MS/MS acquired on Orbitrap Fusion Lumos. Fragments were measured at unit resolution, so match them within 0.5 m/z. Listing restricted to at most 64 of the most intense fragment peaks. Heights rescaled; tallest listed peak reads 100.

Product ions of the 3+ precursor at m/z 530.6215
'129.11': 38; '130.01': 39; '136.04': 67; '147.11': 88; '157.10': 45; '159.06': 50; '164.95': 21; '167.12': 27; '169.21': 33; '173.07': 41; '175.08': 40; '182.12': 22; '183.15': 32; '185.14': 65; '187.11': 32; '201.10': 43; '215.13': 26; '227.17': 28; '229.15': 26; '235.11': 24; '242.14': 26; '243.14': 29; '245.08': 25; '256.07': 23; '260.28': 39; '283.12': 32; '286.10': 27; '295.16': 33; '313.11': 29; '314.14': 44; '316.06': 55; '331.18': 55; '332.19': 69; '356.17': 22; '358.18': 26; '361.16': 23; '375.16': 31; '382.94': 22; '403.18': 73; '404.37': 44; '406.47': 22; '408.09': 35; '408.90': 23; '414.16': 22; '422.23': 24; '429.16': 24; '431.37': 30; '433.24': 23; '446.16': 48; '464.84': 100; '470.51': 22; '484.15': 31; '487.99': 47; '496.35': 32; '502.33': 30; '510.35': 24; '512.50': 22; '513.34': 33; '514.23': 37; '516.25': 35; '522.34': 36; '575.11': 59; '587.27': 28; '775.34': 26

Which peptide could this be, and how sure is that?
ELASM[Oxidation]NLDIVDLLK [very high, 99%]

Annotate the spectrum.
129.11 y1-H2O
147.11 y1
215.13 a2
242.14 y2-H2O
243.14 b2
260.28 y2
286.10 a3
314.14 b3
356.17 y3-NH3
408.09 y7++
446.16 b8++
464.84 y8++
502.33 b9++
587.27 y5
775.34 b7

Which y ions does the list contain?
y1, y2, y5, y7 and y8.

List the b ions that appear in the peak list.
b2, b3, b7, b8 and b9.